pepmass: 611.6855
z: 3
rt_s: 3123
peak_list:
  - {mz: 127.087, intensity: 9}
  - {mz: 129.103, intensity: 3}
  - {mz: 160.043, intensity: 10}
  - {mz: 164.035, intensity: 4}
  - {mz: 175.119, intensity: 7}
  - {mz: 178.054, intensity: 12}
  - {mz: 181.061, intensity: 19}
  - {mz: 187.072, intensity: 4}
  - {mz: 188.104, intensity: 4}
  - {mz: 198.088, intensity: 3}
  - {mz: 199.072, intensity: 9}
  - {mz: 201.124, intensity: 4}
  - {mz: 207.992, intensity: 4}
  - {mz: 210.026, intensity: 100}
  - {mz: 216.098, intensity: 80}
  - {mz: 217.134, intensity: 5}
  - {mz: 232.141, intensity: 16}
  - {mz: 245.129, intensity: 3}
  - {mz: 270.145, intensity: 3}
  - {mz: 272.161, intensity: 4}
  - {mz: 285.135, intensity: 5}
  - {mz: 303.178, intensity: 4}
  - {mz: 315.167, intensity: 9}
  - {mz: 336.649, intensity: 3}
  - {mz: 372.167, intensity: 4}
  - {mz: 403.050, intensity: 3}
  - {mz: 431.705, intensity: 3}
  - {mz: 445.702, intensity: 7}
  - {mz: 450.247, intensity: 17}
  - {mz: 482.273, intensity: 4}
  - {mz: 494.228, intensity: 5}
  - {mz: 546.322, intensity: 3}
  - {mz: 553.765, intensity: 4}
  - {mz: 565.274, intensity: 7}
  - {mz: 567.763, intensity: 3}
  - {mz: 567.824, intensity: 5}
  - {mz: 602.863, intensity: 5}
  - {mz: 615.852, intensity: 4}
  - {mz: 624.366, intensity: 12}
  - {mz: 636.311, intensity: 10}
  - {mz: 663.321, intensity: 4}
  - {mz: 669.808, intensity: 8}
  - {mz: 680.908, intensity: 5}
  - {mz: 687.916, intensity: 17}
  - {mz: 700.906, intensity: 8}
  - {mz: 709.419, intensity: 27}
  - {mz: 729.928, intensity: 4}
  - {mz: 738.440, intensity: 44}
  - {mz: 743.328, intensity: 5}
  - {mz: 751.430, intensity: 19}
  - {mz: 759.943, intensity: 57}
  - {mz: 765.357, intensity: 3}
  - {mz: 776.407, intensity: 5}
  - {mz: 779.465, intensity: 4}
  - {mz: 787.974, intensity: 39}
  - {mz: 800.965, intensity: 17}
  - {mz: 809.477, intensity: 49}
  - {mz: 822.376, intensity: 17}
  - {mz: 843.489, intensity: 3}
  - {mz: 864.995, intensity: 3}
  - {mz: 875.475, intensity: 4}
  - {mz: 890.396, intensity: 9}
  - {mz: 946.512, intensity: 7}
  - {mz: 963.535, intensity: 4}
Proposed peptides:
  SQVTGILK[+43.0058]AVLYREGR (0.90)
Modifications: carbamylation on K8
Elemental formula: C80H137N25O24
Monoisotopic mass: 1832.0268 Da
Precursor error: +4.3 ppm
Taxon: Candidatus Nitrospira
Measured neutral mass: 1832.035 Da
Assigned peaks:
ion	m/z
b2	216.098
y13^2	759.943
y14^2	809.477
y12^2	709.419
y13-NH3^2	751.430
y14-NH3^2	800.965
y2	232.141
y10^2	624.366
b3	315.167
b2-NH3	199.072
y12-NH3^2	700.906
y1	175.119
y8-NH3	946.512
y6-NH3	776.407
y9^2	567.824
y11^2	680.908
int(TGI)	272.161
y8^2	482.273
y10-NH3^2	615.852
y7-NH3	875.475
int(VT)	201.124
y8	963.535
y5-NH3	663.321
a2	188.104
int(EG)	187.072
y15-NH3^2	864.995
b2-H2O	198.088

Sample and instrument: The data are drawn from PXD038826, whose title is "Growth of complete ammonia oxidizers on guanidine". Derived from Candidatus Nitrospira inopinata. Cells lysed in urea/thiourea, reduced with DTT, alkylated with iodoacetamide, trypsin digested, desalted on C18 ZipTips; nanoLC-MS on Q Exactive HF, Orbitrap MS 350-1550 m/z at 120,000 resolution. The digestion used trypsin. Run on Q Exactive HF, fragmented with HCD.